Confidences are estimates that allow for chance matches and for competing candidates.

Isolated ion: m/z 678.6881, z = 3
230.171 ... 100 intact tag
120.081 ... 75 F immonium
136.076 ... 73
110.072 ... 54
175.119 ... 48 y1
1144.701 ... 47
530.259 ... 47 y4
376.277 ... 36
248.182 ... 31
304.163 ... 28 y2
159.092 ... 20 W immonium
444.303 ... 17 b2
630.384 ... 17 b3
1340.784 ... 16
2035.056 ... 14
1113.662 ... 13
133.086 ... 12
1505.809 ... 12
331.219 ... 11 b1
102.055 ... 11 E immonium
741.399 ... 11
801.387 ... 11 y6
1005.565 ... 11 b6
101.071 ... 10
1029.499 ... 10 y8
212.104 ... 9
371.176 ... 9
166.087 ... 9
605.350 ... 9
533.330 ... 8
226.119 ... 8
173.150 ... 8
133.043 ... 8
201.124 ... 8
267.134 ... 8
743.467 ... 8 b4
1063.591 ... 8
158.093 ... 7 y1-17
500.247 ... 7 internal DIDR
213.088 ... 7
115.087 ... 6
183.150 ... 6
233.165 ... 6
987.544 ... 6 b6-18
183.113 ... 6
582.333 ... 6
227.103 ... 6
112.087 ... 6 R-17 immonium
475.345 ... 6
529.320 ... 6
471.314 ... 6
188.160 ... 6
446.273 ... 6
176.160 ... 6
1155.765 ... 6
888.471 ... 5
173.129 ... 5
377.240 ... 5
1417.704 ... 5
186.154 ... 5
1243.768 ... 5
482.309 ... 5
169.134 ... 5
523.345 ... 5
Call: (+229.16)-TLWLFDIDRDPEER (confidence 0.99)
Modifications: a TMT 6/10/11-plex tag on the N-terminus | Error: +0.2 ppm | Matched intensity: 44% | Backbone bonds with an ion: 9 of 13 | Protein match: Arylsulfatase B (ARSB, P15848) | Residues whose order the peaks leave open: F5-D6, I7-D8, R9-D10, P11-E12

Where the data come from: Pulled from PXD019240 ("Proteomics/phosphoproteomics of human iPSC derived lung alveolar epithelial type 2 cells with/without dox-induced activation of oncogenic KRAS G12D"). Sampled organism(s): Homo sapiens. Experimental condition: strain: iPSC line with NKX2-1 GFP and SFTPC tdTomato reporters; material: iPSC-derived alveolar epithelial type 2 cells; genotype: doxycycline-inducible KRAS G12D in AAVS1; extract: whole proteome; tmt mix: doxycycline vs vehicle. The peptides result from digestion with trypsin. Spectra from Q Exactive HF-X. Charge deconvolution was applied to those fragments whose charge was readable.